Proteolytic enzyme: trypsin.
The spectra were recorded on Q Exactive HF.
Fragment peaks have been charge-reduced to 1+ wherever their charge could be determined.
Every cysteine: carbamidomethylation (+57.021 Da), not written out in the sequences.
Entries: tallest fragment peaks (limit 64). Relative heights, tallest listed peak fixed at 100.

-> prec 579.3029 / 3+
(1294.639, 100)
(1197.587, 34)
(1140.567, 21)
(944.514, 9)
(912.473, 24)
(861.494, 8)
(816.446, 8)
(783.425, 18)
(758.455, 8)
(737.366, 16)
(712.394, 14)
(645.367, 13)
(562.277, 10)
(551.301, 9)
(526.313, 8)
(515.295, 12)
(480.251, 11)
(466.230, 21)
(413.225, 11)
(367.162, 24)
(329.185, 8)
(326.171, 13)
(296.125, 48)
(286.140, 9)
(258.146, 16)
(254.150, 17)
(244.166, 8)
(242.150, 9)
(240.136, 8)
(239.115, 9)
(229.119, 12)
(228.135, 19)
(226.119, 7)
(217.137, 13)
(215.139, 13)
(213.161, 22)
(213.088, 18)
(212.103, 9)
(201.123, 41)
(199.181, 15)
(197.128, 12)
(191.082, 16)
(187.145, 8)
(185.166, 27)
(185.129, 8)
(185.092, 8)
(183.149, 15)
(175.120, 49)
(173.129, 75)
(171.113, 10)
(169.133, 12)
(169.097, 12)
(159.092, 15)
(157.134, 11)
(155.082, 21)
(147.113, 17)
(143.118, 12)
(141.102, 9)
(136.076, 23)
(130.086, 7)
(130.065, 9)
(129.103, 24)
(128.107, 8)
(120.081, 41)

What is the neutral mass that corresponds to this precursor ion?
The neutral mass is 1734.887 Da, from (m/z − 1.00728) × 3.

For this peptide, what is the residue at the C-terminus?
Arginine [R].

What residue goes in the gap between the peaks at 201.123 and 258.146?
The gap is 57.023, which matches glycine (G), residue mass 57.021.

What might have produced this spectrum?
1) TVGAIPGPMEAWLTHR [0.99]

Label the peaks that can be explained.
175.120 (y(1)); 413.225 (y(3)); 526.313 (y(4)); 712.394 (y(5)); 783.425 (y(6)); 912.473 (y(7)); 1140.567 (y(9)); 1197.587 (y(10)); 1294.639 (y(11)); 201.123 (b(2)); 258.146 (b(3)); 329.185 (b(4)); 562.277 (y(9)-17^2); 240.136 (b(3)-18); 173.129 (a(2)); 228.135 (internal VGA); 242.150 (internal GAI); 159.092 (imm(W))

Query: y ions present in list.
y1, y3, y4, y5, y6, y7, y9, y10 and y11.